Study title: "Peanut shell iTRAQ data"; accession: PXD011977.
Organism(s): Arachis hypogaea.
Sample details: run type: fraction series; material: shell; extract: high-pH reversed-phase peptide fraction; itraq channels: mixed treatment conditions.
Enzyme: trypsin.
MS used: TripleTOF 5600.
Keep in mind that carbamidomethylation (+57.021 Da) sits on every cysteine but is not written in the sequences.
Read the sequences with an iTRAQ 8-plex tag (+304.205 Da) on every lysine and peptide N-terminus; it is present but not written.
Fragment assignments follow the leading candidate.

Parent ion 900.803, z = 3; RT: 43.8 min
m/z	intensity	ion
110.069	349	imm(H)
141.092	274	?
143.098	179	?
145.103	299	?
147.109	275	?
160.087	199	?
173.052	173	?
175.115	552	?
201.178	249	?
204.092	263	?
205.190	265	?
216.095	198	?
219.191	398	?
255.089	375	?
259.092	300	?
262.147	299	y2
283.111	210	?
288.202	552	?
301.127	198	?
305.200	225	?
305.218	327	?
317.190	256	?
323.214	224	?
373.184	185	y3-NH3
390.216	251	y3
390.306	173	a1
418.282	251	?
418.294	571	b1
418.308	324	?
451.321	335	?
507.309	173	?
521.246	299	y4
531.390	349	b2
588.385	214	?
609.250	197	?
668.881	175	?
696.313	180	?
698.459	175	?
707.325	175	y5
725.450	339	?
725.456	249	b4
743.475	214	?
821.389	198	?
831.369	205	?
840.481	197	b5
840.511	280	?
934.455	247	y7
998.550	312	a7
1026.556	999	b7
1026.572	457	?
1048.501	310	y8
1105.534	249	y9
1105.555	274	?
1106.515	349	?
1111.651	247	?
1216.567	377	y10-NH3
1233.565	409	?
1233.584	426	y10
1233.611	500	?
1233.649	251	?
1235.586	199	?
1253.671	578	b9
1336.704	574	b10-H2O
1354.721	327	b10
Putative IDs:
1. LLGHN[Deamidated]GEINTIQGNLNWMQSR | 98%
Modified residues: deamidation on N5; Calculated monoisotopic mass: 2699.3756 Da; Bond coverage: 15 of 20; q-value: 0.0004; Observed mass: 2699.387 Da